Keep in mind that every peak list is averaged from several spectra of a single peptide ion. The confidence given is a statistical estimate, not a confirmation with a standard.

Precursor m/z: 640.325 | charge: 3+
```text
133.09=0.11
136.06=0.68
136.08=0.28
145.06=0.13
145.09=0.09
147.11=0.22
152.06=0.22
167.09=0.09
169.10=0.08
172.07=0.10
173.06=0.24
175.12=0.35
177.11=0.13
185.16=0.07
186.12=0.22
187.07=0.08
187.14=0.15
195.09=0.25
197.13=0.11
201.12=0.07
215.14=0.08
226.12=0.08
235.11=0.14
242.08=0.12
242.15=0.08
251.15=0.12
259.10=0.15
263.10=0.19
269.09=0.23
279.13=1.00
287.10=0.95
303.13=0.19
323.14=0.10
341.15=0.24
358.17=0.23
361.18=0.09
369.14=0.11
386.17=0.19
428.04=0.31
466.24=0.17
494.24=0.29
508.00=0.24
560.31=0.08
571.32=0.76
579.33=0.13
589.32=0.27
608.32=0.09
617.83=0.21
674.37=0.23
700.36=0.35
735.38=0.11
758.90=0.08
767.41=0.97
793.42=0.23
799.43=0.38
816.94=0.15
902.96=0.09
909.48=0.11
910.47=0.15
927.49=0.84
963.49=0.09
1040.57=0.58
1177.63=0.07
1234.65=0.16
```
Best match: NGN(+0.98)VGEIGHIQVEPLGER, probability 0.65 / N(+0.98)GNVGEIGHIQVEPLGER, probability 0.30
Positional isomers that this scan does not fully resolve.
Species: Escherichia coli
Assigned peaks, taking the likeliest candidate:
175.12 y(1)
361.18 y(3)
571.32 y(5)
700.36 y(6)
799.43 y(7)
927.49 y(8)
1040.57 y(9)
1177.63 y(10)
589.32 y(10)^2
1234.65 y(11)
617.83 y(11)^2
674.37 y(12)^2
767.41 y(14)^2
816.94 y(15)^2
902.96 y(17)^2
172.07 b(2)
287.10 b(3)
386.17 b(4)
909.48 y(8)-H2O
910.47 y(8)-NH3
758.90 y(14)-NH3^2
269.09 b(3)-H2O
369.14 b(4)-NH3
259.10 a(3)
358.17 a(4)
145.06 int GN(+0.98)-CO
167.09 int GH-CO
173.06 int GN(+0.98)
187.07 int GE
195.09 int GH
242.15 int IQ
251.15 int HI

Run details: Origin (species): Escherichia coli. Fragmented by HCD.